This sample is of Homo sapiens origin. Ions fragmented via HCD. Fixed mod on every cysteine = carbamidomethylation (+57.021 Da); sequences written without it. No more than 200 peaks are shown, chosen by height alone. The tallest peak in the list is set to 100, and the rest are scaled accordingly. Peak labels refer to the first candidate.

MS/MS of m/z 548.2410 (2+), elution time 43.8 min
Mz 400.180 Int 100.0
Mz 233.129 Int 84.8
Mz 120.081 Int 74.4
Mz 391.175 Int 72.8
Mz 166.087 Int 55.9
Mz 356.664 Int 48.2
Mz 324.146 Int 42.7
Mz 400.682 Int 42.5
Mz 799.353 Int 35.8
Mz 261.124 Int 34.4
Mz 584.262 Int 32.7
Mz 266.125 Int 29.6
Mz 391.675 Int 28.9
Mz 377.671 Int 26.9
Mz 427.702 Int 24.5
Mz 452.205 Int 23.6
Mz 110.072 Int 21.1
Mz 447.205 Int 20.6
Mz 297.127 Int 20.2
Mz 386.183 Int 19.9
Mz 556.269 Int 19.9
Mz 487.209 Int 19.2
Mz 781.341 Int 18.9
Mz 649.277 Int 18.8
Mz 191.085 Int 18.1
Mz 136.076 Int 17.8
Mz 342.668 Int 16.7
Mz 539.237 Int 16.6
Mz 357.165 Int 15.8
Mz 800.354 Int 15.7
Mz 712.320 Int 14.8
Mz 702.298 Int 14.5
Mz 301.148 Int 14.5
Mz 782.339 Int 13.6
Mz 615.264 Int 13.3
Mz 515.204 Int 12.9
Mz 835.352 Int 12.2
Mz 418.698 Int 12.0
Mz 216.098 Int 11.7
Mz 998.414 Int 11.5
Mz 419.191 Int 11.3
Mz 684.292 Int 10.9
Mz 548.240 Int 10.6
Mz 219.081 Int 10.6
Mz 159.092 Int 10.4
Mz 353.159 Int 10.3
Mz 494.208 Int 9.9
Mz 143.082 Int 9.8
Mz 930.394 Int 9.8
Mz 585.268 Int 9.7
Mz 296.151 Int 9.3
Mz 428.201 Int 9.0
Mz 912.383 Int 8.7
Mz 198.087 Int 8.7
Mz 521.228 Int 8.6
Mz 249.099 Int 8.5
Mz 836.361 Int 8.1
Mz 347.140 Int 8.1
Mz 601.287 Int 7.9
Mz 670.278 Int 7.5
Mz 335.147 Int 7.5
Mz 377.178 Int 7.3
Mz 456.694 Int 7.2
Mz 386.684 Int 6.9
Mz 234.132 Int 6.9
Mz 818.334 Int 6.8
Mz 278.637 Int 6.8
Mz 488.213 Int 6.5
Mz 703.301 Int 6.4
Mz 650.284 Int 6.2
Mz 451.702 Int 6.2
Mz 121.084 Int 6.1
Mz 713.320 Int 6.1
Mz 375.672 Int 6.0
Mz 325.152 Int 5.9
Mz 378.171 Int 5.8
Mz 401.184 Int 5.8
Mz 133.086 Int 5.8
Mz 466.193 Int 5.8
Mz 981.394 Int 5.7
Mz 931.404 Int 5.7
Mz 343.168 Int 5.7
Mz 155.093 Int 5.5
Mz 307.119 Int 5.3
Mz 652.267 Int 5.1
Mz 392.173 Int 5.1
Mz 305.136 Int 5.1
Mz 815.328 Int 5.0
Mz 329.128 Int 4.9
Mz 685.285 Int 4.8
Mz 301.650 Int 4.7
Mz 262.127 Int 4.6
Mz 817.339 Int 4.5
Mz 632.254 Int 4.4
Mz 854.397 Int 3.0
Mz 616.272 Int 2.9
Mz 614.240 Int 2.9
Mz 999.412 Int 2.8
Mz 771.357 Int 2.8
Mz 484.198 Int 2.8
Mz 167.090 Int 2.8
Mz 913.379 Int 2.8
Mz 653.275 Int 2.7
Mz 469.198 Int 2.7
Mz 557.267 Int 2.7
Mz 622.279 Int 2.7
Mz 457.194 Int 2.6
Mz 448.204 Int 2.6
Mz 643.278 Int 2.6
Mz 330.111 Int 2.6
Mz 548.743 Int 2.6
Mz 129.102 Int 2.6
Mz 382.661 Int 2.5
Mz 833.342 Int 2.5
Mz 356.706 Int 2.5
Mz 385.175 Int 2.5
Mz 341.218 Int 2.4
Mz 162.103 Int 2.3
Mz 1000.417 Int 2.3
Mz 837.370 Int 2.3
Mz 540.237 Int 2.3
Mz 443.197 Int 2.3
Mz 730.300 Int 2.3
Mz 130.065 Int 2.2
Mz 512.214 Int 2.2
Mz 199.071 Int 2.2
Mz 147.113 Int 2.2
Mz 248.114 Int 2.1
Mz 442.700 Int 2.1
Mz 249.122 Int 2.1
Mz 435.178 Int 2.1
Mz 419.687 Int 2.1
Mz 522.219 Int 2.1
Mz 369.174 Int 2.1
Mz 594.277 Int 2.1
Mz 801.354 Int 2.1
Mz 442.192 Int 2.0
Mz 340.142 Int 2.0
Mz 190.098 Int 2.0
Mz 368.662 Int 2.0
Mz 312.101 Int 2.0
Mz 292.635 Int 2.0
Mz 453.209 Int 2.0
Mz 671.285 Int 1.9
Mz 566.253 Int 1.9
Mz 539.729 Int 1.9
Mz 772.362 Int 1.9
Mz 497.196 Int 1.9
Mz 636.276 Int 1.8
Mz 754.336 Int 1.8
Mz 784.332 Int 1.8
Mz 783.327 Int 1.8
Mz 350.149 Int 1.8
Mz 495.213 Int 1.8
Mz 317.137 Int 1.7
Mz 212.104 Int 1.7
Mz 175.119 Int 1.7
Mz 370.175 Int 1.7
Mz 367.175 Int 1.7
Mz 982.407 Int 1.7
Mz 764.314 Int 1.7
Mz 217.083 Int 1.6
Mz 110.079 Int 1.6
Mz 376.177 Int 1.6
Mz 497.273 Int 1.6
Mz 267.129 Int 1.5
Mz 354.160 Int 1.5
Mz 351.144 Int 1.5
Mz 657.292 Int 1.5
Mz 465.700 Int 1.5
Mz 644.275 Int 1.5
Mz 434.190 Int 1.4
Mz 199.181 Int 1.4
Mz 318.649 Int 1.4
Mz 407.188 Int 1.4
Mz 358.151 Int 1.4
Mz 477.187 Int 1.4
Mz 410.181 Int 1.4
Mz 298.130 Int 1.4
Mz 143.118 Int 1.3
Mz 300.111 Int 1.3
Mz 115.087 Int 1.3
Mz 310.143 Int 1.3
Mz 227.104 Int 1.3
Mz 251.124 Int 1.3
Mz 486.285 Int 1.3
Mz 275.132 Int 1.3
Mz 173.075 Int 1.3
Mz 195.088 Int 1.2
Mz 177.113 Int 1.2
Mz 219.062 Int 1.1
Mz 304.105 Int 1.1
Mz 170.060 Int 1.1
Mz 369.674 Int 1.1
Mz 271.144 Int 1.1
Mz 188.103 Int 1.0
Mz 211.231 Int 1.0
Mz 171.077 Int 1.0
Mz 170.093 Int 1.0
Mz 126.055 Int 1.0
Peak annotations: 110.072 [imm H]; 120.081 [imm F]; 121.084 [imm F M+1]; 136.076 [imm Y]; 159.092 [imm W]; 166.087 [y1]; 167.090 [y1 M+1]; 188.103 [internal QS-CO]; 191.085 [internal SM-CO]; 198.087 [internal QS-H2O]; 216.098 [internal QS]; 219.081 [internal SM]; 233.129 [a2]; 234.132 [a2 M+1]; 261.124 [b2]; 262.127 [b2 M+1]; 266.125 [internal HQ]; 267.129 [internal HQ M+1]; 292.635 [b4^2]; 296.151 [internal WH-CO]; 297.127 [y2]; 298.130 [y2 M+1]; 324.146 [internal WH]; 325.152 [internal WH M+1]; 329.128 [internal QSM-H2O]; 335.147 [internal HQS-H2O]; 347.140 [internal QSM]; 350.149 [internal YW]; 353.159 [internal HQS]; 354.160 [internal HQS M+1]; 356.664 [b5^2]; 357.165 [b5^2 M+1]; 391.175 [b6-H2O^2]; 391.675 [b6-H2O^2 M+1]; 392.173 [b6-H2O^2 M+2]; 400.180 [b6^2]; 400.682 [b6^2 M+1]; 401.184 [b6^2 M+2]; 447.205 [b3]; 448.204 [b3 M+1]; 452.205 [internal WHQ]; 453.209 [internal WHQ M+1]; 456.694 [b7-H2O^2]; 457.194 [b7-H2O^2 M+1]; 465.700 [b7^2]; 484.198 [internal HQSM]; 487.209 [internal YWH]; 488.213 [internal YWH M+1]; 494.208 [y4-H2O]; 495.213 [y4-H2O M+1]; 512.214 [y4]; 539.237 [parent-H2O^2]; 539.729 [parent-NH3^2]; 548.240 [parent^2]; 548.743 [parent^2 M+1]; 556.269 [a4]; 557.267 [a4 M+1]; 566.253 [b4-H2O]; 584.262 [b4]; 585.268 [b4 M+1]; 615.264 [internal YWHQ]; 616.272 [internal YWHQ M+1]; 632.254 [y5-NH3]; 649.277 [y5]; 650.284 [y5 M+1]; 712.320 [b5]; 713.320 [b5 M+1]; 771.357 [a6]; 772.362 [a6 M+1]; 781.341 [b6-H2O]; 782.339 [b6-H2O M+1]; 799.353 [b6]; 800.354 [b6 M+1]; 801.354 [b6 M+2]; 817.339 [y6-H2O]; 818.334 [y6-NH3]; 835.352 [y6]; 836.361 [y6 M+1]; 837.370 [y6 M+2]; 912.383 [b7-H2O]; 913.379 [b7-H2O M+1]; 930.394 [b7]; 931.404 [b7 M+1]; 981.394 [y7-NH3]; 998.414 [y7]; 999.412 [y7 M+1]; 1000.417 [y7 M+2]
Likeliest peptide: PYWHQSMF (high, 99%)
PTMs: none
Intensity explained: 74%
Backbone bonds with an ion: 7 of 7
From protein: Apoptosis-inducing factor 1, mitochondrial (AIFM1, O95831)
Neutral mass: 1094.467 Da